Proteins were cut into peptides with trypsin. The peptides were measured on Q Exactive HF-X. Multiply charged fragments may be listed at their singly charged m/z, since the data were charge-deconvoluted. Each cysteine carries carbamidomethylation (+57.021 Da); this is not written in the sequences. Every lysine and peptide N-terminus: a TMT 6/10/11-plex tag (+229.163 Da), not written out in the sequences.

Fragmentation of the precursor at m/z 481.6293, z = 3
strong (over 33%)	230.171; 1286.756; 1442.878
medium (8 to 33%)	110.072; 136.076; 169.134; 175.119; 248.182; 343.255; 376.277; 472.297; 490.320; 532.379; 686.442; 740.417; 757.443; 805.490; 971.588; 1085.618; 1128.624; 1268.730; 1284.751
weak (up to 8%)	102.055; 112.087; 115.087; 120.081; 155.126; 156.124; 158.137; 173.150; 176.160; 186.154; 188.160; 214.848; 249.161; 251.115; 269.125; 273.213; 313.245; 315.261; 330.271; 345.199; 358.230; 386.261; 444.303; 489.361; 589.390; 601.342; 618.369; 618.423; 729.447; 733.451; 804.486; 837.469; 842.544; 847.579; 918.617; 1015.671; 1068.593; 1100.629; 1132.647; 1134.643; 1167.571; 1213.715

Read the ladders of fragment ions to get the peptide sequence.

The precursor, m/z 481.6293 with charge state 3+, has neutral mass 1441.866 Da.

y-ion ladder, read starting at the C-terminus, from H2O plus a proton (19.018):
y1 376.277: +357.259 = K(+229.16)
y2 490.320: +114.043 = N
y3 589.390: +99.070 = V
y4 686.442: +97.052 = P
y5 842.544: +156.102 = R
y6 971.588: +129.044 = E
y7 1100.629: +129.041 = E
Delta (MH+ - last y): 342.24 = L/I with the terminal +229.16

The b ions, taken from the N-terminus, build up from a proton (1.007):
b1 343.255: +342.248 = L/I with the terminal +229.16
b2 472.297: +129.042 = E
b3 601.342: +129.045 = E
b4 757.443: +156.101 = R

The peptide assignment is LEERPVNK, for which the calculated mass is 1441.866 Da. The masses do not tell L from I, so that choice is not read from the ladders.

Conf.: near certain
Fragment assignments:
102.055,E immonium
112.087,R-NH3 immonium
230.171,cleaved tag
315.261,a1
343.255,b1
376.277,y1
444.303,a2
472.297,b2
490.320,y2
589.390,y3
601.342,b3
686.442,y4
729.447,a4
740.417,b4-NH3
757.443,b4
837.469,b5-NH3
842.544,y5
971.588,y6
1100.629,y7
1442.878,p